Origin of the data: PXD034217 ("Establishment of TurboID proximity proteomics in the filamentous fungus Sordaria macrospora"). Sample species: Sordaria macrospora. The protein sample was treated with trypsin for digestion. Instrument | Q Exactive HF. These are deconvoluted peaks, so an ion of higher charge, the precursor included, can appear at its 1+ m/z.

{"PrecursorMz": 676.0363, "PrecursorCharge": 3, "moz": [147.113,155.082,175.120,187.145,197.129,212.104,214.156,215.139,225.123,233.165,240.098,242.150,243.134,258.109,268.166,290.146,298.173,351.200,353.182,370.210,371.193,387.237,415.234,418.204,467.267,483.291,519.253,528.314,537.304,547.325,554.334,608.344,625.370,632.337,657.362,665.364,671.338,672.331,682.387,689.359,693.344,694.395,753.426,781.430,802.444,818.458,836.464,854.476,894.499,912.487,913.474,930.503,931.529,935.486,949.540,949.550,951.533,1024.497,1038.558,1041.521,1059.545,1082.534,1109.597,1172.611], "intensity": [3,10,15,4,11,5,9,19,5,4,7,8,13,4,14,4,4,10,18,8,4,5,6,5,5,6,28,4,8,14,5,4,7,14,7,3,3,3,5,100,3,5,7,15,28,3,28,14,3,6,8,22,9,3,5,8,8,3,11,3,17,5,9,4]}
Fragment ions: y1 = 175.120, y2 = 290.146, y3 = 418.204, y4 = 519.253, y5 = 632.337, y6 = 689.359, y7 = 802.444, y8 = 930.503, y9 = 1059.545, b2 = 242.150, b3 = 370.210, b4 = 483.291, b5 = 554.334, b6 = 625.370, b7 = 682.387, b8 = 753.426, b9 = 854.476, y6-NH3 = 672.331, y8-H2O = 912.487, y8-NH3 = 913.474, b2-NH3 = 225.123, b3-NH3 = 353.182, b5-NH3 = 537.304, b6-NH3 = 608.344, b7-NH3 = 665.364, b9-H2O = 836.464, b10-H2O = 949.550, a2 = 214.156, int. TL-CO = 187.145, int. TL-H2O = 197.129, int. TL = 215.139, int. EQ-H2O = 240.098, int. LE = 243.134, int. EQ = 258.109, int. LEQ = 371.193
Candidate: QIQIAAGATLEQLGLTQDR
How sure: 99%
Not ruled out: none found
PTMs: none
Formula: C86H148N26O30
Precursor mass error: +0.8 ppm
Intensity explained: 71%
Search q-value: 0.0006
Protein match: Pyruvate carboxylase (SMACR_05967, A0A8S8ZUM7)
Protein positions: 335-353
Species: Sordaria macrospora
Measured neutral mass: 2025.087 Da